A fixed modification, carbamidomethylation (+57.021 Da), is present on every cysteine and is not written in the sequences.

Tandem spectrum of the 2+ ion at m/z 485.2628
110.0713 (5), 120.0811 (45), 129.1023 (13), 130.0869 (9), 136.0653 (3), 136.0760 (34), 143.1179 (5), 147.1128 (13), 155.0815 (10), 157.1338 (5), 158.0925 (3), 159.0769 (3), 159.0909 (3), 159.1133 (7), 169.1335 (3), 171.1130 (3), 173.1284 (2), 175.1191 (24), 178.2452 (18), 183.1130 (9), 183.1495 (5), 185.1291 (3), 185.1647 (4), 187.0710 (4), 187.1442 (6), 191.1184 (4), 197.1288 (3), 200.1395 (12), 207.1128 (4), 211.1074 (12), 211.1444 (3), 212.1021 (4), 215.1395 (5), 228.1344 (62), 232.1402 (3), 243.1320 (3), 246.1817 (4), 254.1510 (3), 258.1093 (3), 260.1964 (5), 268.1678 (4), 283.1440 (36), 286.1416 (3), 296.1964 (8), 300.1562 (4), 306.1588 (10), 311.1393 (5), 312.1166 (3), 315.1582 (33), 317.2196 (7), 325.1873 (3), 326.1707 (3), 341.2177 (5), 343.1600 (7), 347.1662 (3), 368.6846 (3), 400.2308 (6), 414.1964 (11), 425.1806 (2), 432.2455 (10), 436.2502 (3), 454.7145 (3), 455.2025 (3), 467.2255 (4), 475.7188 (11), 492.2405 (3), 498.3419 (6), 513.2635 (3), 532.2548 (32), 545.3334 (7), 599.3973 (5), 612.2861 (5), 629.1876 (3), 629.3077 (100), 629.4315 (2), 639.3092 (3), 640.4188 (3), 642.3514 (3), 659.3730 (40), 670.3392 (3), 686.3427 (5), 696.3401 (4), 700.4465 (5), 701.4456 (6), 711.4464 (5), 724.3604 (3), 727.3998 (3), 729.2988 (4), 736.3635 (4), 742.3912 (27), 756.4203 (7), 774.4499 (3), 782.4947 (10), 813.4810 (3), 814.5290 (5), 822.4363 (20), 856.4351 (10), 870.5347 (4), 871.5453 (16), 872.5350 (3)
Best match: LNLPPEMR
Reliability: 0.99
Modified residues: none; Elemental formula: C42H72N12O12S; Calculated monoisotopic mass: 968.5113 Da; Error: -0.3 ppm; Matched intensity: 37%; Backbone bonds with an ion: 6 of 7; Precursor neutral mass: 968.511 Da
Ion assignments:
175.1191 y1+
306.1588 y2+
532.2548 y4+
629.3077 y5+
315.1582 y5++
742.3912 y6+
856.4351 y7+
228.1344 b2+
341.2177 b3+
158.0925 y1-NH3+
612.2861 y5-NH3+
211.1074 b2-NH3+
200.1395 a2+
325.1873 int NLP

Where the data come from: The material is from Moorella thermoacetica ATCC 39073. Sample details: strain: ATCC 39073. For digestion, trypsin was used. Instrument and fragmentation method: Orbitrap Fusion Lumos, HCD.